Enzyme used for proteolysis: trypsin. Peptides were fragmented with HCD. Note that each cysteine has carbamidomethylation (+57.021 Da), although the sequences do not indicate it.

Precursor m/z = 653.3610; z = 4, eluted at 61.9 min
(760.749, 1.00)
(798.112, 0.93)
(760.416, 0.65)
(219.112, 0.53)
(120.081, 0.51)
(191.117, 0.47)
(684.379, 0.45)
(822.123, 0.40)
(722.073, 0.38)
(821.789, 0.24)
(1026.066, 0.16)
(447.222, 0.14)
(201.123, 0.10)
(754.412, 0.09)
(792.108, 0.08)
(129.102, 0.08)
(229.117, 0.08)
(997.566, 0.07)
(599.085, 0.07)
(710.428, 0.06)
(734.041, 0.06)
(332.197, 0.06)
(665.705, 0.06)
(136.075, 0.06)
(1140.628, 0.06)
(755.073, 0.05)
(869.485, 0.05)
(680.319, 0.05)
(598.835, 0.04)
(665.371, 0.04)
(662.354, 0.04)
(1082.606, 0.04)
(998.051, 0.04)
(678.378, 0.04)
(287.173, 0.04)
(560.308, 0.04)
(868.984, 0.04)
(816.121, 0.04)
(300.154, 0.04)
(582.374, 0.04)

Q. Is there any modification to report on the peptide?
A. None to report.

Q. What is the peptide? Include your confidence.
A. FAIDIGGSLTKLAYYSTVQHKVAK
Match confidence: confident, 99%

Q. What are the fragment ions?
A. 120.08 [immonium F], 129.10 [y1-18], 136.08 [immonium Y], 191.12 [a2], 201.12 [y2-17], 219.11 [b2], 229.12 [ID internal], 300.15 [AID internal], 332.20 [b3], 447.22 [b4], 560.31 [b5], 582.37 [y5], 598.84 [y22(4+)], 599.09 [y22(4+) iso1], 662.35 [y11(2+)], 665.37 [y18(3+)], 665.71 [y18(3+) iso1], 684.38 [y19(3+)], 710.43 [y6], 722.07 [y20(3+)], 754.41 [y13(2+)], 760.42 [y21(3+)], 760.75 [y21(3+) iso1], 798.11 [y22(3+)], 821.79 [y23(3+)], 822.12 [y23(3+) iso1], 868.98 [y15(2+)], 869.49 [y15(2+) iso1], 1026.07 [y19(2+)], 1082.61 [y20(2+)]